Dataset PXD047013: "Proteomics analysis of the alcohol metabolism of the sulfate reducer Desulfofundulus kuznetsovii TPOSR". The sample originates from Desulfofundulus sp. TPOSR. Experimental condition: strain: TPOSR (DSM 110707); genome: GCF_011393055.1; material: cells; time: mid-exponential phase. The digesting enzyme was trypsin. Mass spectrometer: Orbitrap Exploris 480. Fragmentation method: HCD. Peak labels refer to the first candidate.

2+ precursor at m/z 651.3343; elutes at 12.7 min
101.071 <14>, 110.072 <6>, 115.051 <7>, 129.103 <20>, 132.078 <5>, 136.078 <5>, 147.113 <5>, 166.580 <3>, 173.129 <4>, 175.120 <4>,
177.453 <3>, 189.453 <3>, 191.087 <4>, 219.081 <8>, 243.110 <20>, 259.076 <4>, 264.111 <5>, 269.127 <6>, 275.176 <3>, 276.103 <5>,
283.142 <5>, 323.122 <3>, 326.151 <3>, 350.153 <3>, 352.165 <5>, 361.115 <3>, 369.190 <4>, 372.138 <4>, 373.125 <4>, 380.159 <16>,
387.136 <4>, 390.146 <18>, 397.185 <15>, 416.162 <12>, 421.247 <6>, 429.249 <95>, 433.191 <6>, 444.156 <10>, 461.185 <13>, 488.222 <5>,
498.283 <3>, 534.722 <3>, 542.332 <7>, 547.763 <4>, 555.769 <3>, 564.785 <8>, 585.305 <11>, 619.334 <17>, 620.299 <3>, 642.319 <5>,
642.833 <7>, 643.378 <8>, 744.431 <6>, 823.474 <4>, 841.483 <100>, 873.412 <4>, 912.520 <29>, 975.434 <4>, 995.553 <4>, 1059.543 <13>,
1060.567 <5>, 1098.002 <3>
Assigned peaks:
| m/z | ion |
|---|---|
| 147.113 | y1 |
| 275.176 | y2 |
| 429.249 | y4 |
| 542.332 | y5 |
| 643.378 | y6 |
| 744.431 | y7 |
| 841.483 | y8 |
| 421.247 | y8(2+) |
| 912.520 | y9 |
| 1059.543 | y10 |
| 115.051 | b2 |
| 243.110 | b3 |
| 390.146 | b4 |
| 461.185 | b5 |
| 873.412 | b9 |
| 129.103 | y1-18 |
| 823.474 | y8-18 |
| 995.553 | y10-64 |
| 585.305 | y11-18(2+) |
| 372.138 | b4-18 |
| 373.125 | b4-17 |
| 397.185 | b5-64 |
| 444.156 | b5-17 |
| 433.191 | a5 |
| 619.334 | prec-64(2+) |
| 642.319 | prec-18(2+) |
| 191.087 | int. M[+15.9949]A-28 |
| 219.081 | int. M[+15.9949]A |
| 276.103 | int. QM[+15.9949] |
| 283.142 | int. PGQ |
| 101.071 | Q immonium |
Rank 1: GGQM[+15.9949]APTTLPGQK
Conf.: secure
Theoretical neutral mass: 1300.6445 Da
Precursor error: +7.3 ppm
Share of listed intensity explained: 76%
Measured neutral mass: 1300.654 Da
Peptide ends: one end was not made by the enzyme